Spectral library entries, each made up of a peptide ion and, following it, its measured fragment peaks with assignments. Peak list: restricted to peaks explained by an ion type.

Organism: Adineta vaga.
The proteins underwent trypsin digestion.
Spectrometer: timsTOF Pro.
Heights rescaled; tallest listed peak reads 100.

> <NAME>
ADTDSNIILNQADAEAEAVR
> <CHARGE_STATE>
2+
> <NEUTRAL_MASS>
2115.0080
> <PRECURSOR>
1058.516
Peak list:
345.223|8 <y3> / 474.269|12 <y4> / 490.182|10 <b5> / 545.308|26 <y5> / 586.212|10 <b6-H2O>
604.224|23 <b6> / 674.348|16 <y6> / 689.307|16 <a7> / 699.297|8 <b7-H2O> / 700.281|39 <b7-NH3>
717.306|100 <b7> / 745.388|19 <y7> / 812.377|17 <b8-H2O> / 813.367|31 <b8-NH3> / 813.923|4 <y15(2+)>
830.389|55 <b8> / 860.415|25 <y8> / 925.465|9 <b9-H2O> / 926.452|5 <b9-NH3> / 931.452|36 <y9>
943.478|21 <b9> / 1041.493|9 <y10-H2O> / 1049.992|46 <precursor-NH3(2+)> / 1155.534|4 <y11-H2O> / 1173.551|33 <y11>
1185.575|7 <b11> / 1256.617|6 <b12> / 1286.631|16 <y12> / 1371.653|3 <b13> / 1399.716|18 <y13>
Posterior probability: 0.99